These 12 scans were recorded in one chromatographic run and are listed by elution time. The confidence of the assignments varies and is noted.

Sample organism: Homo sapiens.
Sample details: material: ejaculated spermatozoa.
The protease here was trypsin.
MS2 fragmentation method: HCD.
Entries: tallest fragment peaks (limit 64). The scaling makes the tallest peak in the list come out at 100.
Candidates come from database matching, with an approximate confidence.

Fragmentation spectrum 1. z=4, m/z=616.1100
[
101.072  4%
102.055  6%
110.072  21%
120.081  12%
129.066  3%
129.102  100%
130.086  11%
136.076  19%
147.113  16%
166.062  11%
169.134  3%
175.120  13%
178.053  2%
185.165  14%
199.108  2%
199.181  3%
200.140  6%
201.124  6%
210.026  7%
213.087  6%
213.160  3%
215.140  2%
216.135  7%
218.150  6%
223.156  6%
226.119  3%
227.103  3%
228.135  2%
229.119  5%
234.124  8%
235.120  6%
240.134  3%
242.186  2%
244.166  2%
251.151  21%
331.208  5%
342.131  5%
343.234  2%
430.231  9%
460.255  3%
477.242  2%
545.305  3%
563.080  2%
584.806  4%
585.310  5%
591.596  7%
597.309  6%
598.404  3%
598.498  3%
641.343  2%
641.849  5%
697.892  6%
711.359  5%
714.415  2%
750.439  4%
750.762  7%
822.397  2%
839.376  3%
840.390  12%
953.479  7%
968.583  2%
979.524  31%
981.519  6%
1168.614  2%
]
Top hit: VLGEKGKNIKIISKIENHEGVR (almost certain, 99%)
Mods: none
Monoisotopic mass: 2460.4176 Da
Matched intensity: 25%
Backbone bonds with an ion: 11 of 21
From protein: Pyruvate kinase PKM (PKM, P14618)
Protein's organism: Homo sapiens
Peak annotations: 175.120: y1; 331.208: y3; 460.255: y4; 597.309: y5; 711.359: y6; 840.390: y7; 953.479: y8; 477.242: y8^2+; 1168.614: y10; 584.806: y10^2+; 641.343: y11^2+; 697.892: y12^2+; 750.439: y20^3+; 213.160: b2; 822.397: y7-18; 185.165: a2; 242.186: a3; 102.055: E immonium; 110.072: H immonium; 585.310: y10^2+ isotope

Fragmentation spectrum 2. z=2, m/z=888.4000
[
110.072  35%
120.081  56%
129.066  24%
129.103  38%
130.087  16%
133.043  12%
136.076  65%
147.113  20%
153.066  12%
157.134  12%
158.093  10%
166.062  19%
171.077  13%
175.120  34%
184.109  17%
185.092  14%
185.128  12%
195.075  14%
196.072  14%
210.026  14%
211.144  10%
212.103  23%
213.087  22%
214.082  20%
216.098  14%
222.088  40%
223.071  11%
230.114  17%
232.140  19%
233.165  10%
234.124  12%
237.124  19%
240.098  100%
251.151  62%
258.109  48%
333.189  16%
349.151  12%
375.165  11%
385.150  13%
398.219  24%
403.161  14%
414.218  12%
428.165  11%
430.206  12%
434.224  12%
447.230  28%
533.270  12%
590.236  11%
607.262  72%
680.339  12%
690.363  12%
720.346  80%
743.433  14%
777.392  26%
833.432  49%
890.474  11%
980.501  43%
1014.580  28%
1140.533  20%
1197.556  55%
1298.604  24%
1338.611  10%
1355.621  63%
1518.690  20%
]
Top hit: [Acetyl]-NTYGTGC[Carbamidomethyl]FLLC[Carbamidomethyl]NTGR (almost certain, 99%)
Mods: acetylation on the N-terminus, carbamidomethylation on C7 and carbamidomethylation on C11
Monoisotopic mass: 1774.7767 Da
Matched intensity: 57%
Backbone bonds with an ion: 13 of 14
From protein: Glycerol kinase 2 (GK2, Q14410)
Protein's organism: Homo sapiens
Peak annotations: 175.120: y1; 232.140: y2; 333.189: y3; 447.230: y4; 607.262: y5; 720.346: y6; 833.432: y7; 980.501: y8; 1140.533: y9; 1197.556: y10; 1298.604: y11; 1355.621: y12; 1518.690: y13; 258.109: b2; 158.093: y1-17; 430.206: y4-17; 590.236: y5-17; 1338.611: y12-17; 240.098: b2-18; 403.161: b3-18; 129.066: a1; 230.114: a2; 216.098: int(NT); 120.081: F immonium; 133.043: C(cam) immonium; 136.076: Y immonium

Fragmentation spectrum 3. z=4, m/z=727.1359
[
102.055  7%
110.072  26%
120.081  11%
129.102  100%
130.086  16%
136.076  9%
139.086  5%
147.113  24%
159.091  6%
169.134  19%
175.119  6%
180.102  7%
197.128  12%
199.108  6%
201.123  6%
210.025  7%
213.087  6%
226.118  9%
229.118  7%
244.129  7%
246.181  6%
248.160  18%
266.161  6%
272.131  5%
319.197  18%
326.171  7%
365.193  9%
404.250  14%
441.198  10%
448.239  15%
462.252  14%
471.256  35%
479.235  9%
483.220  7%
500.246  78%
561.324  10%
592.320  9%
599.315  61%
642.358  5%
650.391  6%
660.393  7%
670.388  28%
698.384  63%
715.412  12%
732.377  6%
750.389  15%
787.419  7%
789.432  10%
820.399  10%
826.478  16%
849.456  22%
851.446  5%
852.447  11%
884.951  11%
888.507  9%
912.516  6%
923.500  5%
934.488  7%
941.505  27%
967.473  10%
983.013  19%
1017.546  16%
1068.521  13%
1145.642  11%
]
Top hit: RDIDVVKDPVEDELHKEVEVIEATK (almost certain, 99%)
Mods: none
Monoisotopic mass: 2904.5080 Da
Matched intensity: 75%
Backbone bonds with an ion: 17 of 24
From protein: Tektin-2 (TEKT2, Q9UIF3)
Protein's organism: Homo sapiens
Peak annotations: 147.113: y1; 248.160: y2; 319.197: y3; 448.239: y4; 561.324: y5; 660.393: y6; 789.432: y7; 888.507: y8; 1017.546: y9; 1145.642: y10; 884.951: y15^2+; 934.488: y16^2+; 983.013: y17^2+; 500.246: b4; 599.315: b5; 698.384: b6; 826.478: b7; 941.505: b8; 471.256: b8^2+; 129.102: y1-18; 130.086: y1-17; 483.220: b4-17; 923.500: b8-18; 462.252: b8-18^2+; 670.388: a6; 169.134: int(PV-28); 197.128: int(PV); 201.123: int(DI-28); 213.087: int(DP); 229.118: int(DI); 244.129: int(KD); 266.161: int(HK); 326.171: int(PVE); 441.198: int(DPVE); 102.055: E immonium; 110.072: H immonium

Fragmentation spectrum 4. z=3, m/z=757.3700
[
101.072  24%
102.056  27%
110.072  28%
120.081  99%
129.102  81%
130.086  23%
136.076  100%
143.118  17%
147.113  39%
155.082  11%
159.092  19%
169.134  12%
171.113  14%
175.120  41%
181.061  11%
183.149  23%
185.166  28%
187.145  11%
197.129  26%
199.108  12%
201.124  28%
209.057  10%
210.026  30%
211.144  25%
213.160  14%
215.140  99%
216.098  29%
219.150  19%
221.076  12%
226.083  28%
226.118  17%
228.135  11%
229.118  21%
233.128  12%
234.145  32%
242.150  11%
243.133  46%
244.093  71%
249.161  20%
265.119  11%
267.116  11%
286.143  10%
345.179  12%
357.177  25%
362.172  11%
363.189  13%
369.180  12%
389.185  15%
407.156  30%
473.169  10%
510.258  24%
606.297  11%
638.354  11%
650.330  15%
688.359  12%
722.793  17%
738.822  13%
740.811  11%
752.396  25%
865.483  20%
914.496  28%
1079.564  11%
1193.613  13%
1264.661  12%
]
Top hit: LENEYLDQANDVINKFESK at M+1 (highly likely, 85%); or anything else (less likely, 15%)
Mods: none
Monoisotopic mass: 2268.0910 Da
Matched intensity: 49%
Backbone bonds with an ion: 12 of 18
From protein: Coiled-coil domain-containing protein 180 (CCDC180, Q9P1Z9)
Protein's organism: Homo sapiens
Peak annotations: 147.113: y1; 234.145: y2; 363.189: y3; 510.258: y4; 638.354: y5; 752.396: y6; 865.483: y7; 1079.564: y9; 1193.613: y10; 1264.661: y11; 243.133: b2; 357.177: b3; 129.102: y1-18; 130.086: y1-17; 345.179: y3-18; 215.140: a2; 407.156: int(NEY); 101.072: Q immonium; 102.056: E immonium; 120.081: F immonium; 136.076: Y immonium

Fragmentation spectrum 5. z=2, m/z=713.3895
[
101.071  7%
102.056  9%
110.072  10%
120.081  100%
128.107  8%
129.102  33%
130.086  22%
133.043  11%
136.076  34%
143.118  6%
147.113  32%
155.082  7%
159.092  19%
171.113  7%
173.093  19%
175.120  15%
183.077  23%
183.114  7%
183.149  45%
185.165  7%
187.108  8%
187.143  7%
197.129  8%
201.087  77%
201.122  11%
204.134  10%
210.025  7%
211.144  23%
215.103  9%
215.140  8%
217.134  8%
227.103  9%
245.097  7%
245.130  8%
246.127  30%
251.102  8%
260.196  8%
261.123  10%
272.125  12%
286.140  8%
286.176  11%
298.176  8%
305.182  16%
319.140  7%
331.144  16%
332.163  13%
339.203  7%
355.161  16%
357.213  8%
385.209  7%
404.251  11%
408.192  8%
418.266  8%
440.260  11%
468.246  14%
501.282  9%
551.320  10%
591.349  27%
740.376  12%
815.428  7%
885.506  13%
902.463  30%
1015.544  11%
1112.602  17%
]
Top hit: [Acetyl]-TGLPLSTYFSAVK (highly likely, 90%)
Mods: acetylation on the N-terminus
Monoisotopic mass: 1424.7551 Da
Matched intensity: 55%
Backbone bonds with an ion: 8 of 12
Peak annotations: 147.113: y1; 404.251: y4; 551.320: y5; 815.428: y7; 902.463: y8; 1015.544: y9; 1112.602: y10; 201.087: b2; 129.102: y1-18; 130.086: y1-17; 183.077: b2-18; 173.093: a2; 286.176: a3; 143.118: int(GL-28); 171.113: int(GL); 183.114: int(LS-18); 183.149: int(LP-28); 201.122: int(LS); 211.144: int(LP); 298.176: int(PLS); 120.081: F immonium; 136.076: Y immonium

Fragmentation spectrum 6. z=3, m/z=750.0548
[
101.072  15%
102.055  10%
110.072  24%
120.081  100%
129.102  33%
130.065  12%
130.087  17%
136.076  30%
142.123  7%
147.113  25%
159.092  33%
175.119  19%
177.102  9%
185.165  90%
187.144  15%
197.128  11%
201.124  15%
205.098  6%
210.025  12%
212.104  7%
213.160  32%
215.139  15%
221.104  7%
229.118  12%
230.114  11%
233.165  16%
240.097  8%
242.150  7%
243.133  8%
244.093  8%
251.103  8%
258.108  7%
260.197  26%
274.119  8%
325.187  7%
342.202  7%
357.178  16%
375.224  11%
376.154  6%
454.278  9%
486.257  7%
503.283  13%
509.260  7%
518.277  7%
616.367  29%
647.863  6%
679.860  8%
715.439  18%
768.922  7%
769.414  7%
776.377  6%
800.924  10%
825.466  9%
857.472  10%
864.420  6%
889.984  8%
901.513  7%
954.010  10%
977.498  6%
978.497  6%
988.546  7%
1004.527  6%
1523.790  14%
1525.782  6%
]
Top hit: LVEVM[Oxidation]HPSFGFSWVLQDLK (almost certain, 99%)
Mods: oxidation on M5
Monoisotopic mass: 2247.1398 Da
Matched intensity: 64%
Backbone bonds with an ion: 11 of 18
From protein: Uncharacterized aarF domain-containing protein kinase 5 (ADCK5, Q3MIX3)
Protein's organism: Homo sapiens
Peak annotations: 147.113: y1; 260.197: y2; 375.224: y3; 503.283: y4; 616.367: y5; 715.439: y6; 901.513: y7; 988.546: y8; 1523.790: y13; 213.160: b2; 342.202: b3; 129.102: y1-18; 130.087: y1-17; 486.257: y4-17; 185.165: a2; 177.102: int(FG-28); 201.124: int(VE-28); 205.098: int(FG); 229.118: int(VE); 242.150: int(LQ); 244.093: int(QD); 274.119: int(SW); 357.178: int(LQD); 376.154: int(EVM[Oxidation]); 101.072: Q immonium; 102.055: E immonium; 110.072: H immonium; 120.081: F immonium; 159.092: W immonium

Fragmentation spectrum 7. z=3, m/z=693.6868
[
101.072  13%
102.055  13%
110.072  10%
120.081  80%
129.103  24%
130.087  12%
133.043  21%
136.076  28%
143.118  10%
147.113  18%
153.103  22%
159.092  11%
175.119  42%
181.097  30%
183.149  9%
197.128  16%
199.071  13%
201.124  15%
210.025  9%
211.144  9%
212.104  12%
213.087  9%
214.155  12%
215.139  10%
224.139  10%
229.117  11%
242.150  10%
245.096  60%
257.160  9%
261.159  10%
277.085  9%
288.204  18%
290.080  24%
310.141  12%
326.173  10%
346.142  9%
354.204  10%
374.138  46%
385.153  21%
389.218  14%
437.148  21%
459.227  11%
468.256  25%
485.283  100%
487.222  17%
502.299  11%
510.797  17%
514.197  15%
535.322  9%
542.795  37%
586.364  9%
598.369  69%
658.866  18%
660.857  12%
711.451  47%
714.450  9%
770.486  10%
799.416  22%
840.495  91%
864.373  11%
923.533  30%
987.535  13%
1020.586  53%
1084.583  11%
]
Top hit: QLC[Carbamidomethyl]EFFGIPM[Oxidation]EILPNVR (almost certain, 99%)
Mods: carbamidomethylation on C3 and oxidation on M10
Monoisotopic mass: 2078.0329 Da
Matched intensity: 68%
Backbone bonds with an ion: 8 of 16
From protein: Glycerol kinase (GK, P32189)
Protein's organism: Homo sapiens
Peak annotations: 175.119: y1; 485.283: y4; 598.369: y5; 711.451: y6; 840.495: y7; 987.535: y8; 1084.583: y9; 542.795: y9^2+; 242.150: b2; 257.160: y2-17; 468.256: y4-17; 923.533: y8-64; 1020.586: y9-64; 510.797: y9-64^2+; 224.139: b2-18; 385.153: b3-17; 514.197: b4-17; 864.373: b7-18; 101.072: a1; 214.155: a2; 183.149: int(IP-28); 211.144: int(IP); 212.104: int(PN); 245.096: int(PM[Oxidation]); 277.085: int(M[Oxidation]E); 290.080: int(C[Carbamidomethyl]E); 374.138: int(PM[Oxidation]E); 437.148: int(C[Carbamidomethyl]EF); 487.222: int(IPM[Oxidation]E); 102.055: E immonium; 120.081: F immonium; 133.043: C(cam) immonium

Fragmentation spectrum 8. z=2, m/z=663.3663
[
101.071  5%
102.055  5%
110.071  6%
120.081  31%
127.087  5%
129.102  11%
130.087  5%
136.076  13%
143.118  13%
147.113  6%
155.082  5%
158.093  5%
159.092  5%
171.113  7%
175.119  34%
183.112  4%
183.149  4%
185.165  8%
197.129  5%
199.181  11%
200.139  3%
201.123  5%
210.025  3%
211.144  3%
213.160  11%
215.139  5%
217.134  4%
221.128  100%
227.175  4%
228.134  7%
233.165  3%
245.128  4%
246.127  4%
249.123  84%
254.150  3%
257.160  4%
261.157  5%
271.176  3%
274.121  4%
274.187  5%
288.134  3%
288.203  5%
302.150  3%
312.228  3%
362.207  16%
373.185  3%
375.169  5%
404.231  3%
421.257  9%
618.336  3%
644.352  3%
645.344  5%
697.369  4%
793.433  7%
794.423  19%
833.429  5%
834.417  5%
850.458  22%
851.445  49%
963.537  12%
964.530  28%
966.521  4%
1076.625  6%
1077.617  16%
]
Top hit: TFLLGPFQ[Deamidated]FVR (almost certain, 99%)
Mods: deamidation on Q8
Monoisotopic mass: 1324.7180 Da
Matched intensity: 68%
Backbone bonds with an ion: 8 of 10
From protein: Probable C-mannosyltransferase DPY19L2 (DPY19L2, Q6NUT2)
Protein's organism: Homo sapiens
Peak annotations: 175.119: y1; 274.187: y2; 421.257: y3; 697.369: y5; 794.423: y6; 851.445: y7; 964.530: y8; 1077.617: y9; 249.123: b2; 362.207: b3; 158.093: y1-17; 257.160: y2-17; 404.231: y3-17; 834.417: y7-17; 221.128: a2; 127.087: int(GP-28); 143.118: int(LG-28); 155.082: int(GP); 171.113: int(LG); 199.181: int(LL-28); 217.134: int(PF-28); 227.175: int(LL); 245.128: int(PF); 302.150: int(GPF); 120.081: F immonium

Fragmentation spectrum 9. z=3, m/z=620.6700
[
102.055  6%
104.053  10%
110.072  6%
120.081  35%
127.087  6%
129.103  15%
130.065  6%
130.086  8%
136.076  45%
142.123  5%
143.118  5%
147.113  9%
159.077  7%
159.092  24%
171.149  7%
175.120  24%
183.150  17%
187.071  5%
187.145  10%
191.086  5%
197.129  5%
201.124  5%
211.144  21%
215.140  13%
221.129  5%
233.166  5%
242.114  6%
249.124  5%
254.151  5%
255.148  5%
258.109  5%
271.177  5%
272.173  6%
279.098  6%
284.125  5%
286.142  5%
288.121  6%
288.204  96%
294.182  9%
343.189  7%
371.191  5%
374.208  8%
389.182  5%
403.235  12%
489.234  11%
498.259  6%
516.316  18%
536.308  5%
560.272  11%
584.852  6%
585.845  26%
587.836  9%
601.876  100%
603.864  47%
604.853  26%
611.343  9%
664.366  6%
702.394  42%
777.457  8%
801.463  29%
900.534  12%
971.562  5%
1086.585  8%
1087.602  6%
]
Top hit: ITGEPLYN[Deamidated]AVVWLDLR (about even, 50%); or LTGEPLYN[Deamidated]AVVWLDLR (about even, 50%)
Peak annotations, assuming the first: 175.120: y1; 288.204: y2; 403.235: y3; 516.316: y4; 702.394: y5; 801.463: y6; 900.534: y7; 971.562: y8; 1086.585: y9; 215.140: b2; 498.259: b5; 611.343: b6; 271.177: y2-17; 343.189: y5-17^2+; 197.129: b2-18; 254.151: b3-18; 187.145: a2; 159.077: int(TG); 183.150: int(PL-28); 187.071: int(GE); 211.144: int(PL); 279.098: int(YN[Deamidated]); 284.125: int(GEP); 286.142: int(N[Deamidated]AV); 288.121: int(TGE); 374.208: int(PLY); 489.234: int(PLYN[Deamidated]); 560.272: int(PLYN[Deamidated]A); 102.055: E immonium; 136.076: Y immonium; 159.092: W immonium

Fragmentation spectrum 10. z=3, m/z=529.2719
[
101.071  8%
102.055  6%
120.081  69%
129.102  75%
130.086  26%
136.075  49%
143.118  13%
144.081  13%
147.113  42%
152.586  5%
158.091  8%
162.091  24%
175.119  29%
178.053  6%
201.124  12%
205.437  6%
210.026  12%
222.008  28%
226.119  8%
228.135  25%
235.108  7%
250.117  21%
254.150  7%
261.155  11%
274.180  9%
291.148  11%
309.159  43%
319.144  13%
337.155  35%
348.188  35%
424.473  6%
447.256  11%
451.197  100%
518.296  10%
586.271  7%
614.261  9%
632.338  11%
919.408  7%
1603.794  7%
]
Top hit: [Acetyl]-FFNYINLNAVSNK (almost certain, 99%)
Mods: acetylation on the N-terminus
Monoisotopic mass: 1584.7936 Da
Matched intensity: 71%
Backbone bonds with an ion: 9 of 12
From protein: Calicin (CCIN, Q13939)
Protein's organism: Homo sapiens
Peak annotations: 147.113: y1; 261.155: y2; 348.188: y3; 447.256: y4; 518.296: y5; 632.338: y6; 337.155: b2; 451.197: b3; 614.261: b4; 129.102: y1-18; 130.086: y1-17; 319.144: b2-18; 162.091: a1; 309.159: a2; 228.135: int(IN); 120.081: F immonium; 136.075: Y immonium

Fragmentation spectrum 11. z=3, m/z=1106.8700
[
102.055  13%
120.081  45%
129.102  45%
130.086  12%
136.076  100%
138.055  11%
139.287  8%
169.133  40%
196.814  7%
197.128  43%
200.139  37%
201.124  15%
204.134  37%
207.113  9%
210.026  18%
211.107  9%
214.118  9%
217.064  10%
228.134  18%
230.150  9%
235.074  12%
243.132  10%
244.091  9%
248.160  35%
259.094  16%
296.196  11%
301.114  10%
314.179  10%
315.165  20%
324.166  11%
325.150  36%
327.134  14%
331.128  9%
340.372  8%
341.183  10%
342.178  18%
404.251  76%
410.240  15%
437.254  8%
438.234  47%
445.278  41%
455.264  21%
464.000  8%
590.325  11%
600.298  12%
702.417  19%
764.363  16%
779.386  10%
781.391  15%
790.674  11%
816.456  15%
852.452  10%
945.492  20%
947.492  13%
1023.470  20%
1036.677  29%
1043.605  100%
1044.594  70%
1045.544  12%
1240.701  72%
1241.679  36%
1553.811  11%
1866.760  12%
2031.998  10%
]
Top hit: QVNIYYYLEDDSM[Oxidation]SVIEPVVENSGILQGK (highly likely, 90%)
Mods: oxidation on M13
Monoisotopic mass: 3317.6013 Da
Matched intensity: 45%
Backbone bonds with an ion: 10 of 28
From protein: EF-hand domain-containing protein 1 (EFHC1, Q5JVL4)
Protein's organism: Homo sapiens
Peak annotations: 204.134: y2; 445.278: y4; 702.417: y7; 816.456: y8; 945.492: y9; 1240.701: y12; 228.134: b2; 342.178: b3; 455.264: b4; 781.391: b6; 129.102: y1-18; 130.086: y1-17; 315.165: y3-17; 211.107: b2-17; 324.166: b3-18; 325.150: b3-17; 437.254: b4-18; 438.234: b4-17; 764.363: b6-17; 200.139: a2; 314.179: a3; 296.196: int(PVV); 331.128: int(ENS); 102.055: E immonium; 136.076: Y immonium

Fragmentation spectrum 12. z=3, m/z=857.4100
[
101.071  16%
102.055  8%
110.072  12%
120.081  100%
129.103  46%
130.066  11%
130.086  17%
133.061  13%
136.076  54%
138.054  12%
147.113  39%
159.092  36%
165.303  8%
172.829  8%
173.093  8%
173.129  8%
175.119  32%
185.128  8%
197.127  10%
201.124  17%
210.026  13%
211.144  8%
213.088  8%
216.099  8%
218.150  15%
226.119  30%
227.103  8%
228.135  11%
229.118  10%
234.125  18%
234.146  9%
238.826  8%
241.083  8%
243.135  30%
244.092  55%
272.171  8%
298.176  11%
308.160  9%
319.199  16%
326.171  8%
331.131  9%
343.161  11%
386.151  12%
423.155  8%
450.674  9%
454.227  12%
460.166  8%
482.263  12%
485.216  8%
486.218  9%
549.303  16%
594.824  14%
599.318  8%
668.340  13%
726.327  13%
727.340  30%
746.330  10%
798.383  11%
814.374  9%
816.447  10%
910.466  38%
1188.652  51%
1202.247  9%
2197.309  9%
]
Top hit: NFPQC[Carbamidomethyl]VLEISDQ[Deamidated]EVLEWYTAK (more likely than not, 75%); or NFPQC[Carbamidomethyl]VLEISDQEVLEWYTAK at M+1 (less likely, 10%); or anything else (less likely, 15%)
From protein: EF-hand domain-containing protein 1 (EFHC1, Q5JVL4)
Protein's organism: Homo sapiens
Peak annotations, assuming the first: 147.113: y1; 218.150: y2; 319.199: y3; 482.263: y4; 668.340: y5; 910.466: y7; 746.330: b6; 129.103: y1-18; 130.086: y1-17; 201.124: y2-17; 234.125: a2; 386.151: int(PQC[Carbamidomethyl]); 485.216: int(PQC[Carbamidomethyl]V); 727.340: int(PQC[Carbamidomethyl]VLE); 101.071: Q immonium; 102.055: E immonium; 120.081: F immonium; 136.076: Y immonium; 159.092: W immonium